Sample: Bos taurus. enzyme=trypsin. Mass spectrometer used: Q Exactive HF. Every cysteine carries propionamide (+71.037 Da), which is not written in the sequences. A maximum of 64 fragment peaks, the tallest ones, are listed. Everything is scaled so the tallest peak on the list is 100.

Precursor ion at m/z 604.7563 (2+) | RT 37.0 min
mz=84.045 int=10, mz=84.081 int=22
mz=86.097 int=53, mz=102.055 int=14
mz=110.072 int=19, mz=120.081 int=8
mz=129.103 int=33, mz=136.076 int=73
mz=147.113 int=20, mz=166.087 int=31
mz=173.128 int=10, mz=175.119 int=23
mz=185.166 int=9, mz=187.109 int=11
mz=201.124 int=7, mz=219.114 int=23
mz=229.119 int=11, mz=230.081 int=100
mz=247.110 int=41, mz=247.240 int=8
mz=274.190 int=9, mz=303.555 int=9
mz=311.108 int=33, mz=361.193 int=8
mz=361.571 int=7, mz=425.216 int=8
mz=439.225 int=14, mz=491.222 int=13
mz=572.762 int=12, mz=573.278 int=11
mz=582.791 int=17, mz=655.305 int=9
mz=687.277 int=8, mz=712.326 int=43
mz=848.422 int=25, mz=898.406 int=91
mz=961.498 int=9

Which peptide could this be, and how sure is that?
YM[+15.9949]WGTDTYR (prob. 0.99)

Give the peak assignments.
* 136.076 = imm. Y
* 175.119 = y1
* 247.110 = b2-CH4SO
* 311.108 = b2
* 655.305 = y5
* 712.326 = y6
* 898.406 = y7

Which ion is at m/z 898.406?
That's y7 at m/z 898.406, in other words the last 7 residues (WGTDTYR), charge 1+.

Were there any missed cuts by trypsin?
Missed cleavages: none.

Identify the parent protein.
Ubiquitin conjugation factor E4 A (UBE4A, A5PKG6), residues 754 to 762.